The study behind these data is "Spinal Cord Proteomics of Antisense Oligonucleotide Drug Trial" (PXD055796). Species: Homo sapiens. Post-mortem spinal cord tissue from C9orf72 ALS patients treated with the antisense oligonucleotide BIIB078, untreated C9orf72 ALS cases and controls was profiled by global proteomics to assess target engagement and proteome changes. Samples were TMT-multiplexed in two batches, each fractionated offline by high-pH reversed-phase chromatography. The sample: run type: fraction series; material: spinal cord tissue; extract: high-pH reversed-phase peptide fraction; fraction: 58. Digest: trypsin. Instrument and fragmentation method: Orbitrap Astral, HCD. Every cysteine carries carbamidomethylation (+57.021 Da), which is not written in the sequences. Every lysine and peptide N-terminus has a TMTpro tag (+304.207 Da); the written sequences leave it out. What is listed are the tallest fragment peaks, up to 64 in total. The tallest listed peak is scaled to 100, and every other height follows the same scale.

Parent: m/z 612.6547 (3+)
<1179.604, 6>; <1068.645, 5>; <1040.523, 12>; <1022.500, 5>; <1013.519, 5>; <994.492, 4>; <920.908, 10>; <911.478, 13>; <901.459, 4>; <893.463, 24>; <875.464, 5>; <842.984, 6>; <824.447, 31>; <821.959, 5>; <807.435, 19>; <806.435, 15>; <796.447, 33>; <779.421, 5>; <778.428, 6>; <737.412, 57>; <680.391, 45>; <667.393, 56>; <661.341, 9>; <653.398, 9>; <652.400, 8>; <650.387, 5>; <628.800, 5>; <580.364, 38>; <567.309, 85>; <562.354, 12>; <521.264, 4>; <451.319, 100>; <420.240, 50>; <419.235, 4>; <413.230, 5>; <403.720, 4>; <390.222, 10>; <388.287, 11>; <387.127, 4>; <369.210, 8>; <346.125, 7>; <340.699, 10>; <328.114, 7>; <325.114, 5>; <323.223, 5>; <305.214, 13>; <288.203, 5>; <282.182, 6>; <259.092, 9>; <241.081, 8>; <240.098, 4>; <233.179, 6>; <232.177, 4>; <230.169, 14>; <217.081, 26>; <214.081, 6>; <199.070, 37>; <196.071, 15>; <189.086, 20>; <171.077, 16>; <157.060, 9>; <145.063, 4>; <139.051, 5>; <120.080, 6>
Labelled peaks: y1 451.319, y2 580.364, y3 667.393, b1 420.240, b2 567.309, b3 680.391, b4 737.412, b5 824.447, b6 911.478, b7 1040.523, y2-H2O 562.354, y4-H2O 778.428, y6-H2O 994.492, b5-H2O 806.435, b6-H2O 893.463, b7-H2O 1022.500, a3 652.400, a5 796.447, internal-SE-CO 189.086, internal-SE-H2O 199.070, internal-SE 217.081, internal-EE-H2O 241.081, internal-EE 259.092, internal-SEE-H2O 328.114, internal-SEE 346.125, imm F 120.080, whole tag 305.214
Best candidate: DFLGSSEESEK (0.99)
Molecular formula: C67[13C]14H128N14[15N]4O29
Calculated mass: 1834.9446 Da
Bond coverage: 10 of 10
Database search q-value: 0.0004
Species: Homo sapiens
Measured neutral mass: 1834.942 Da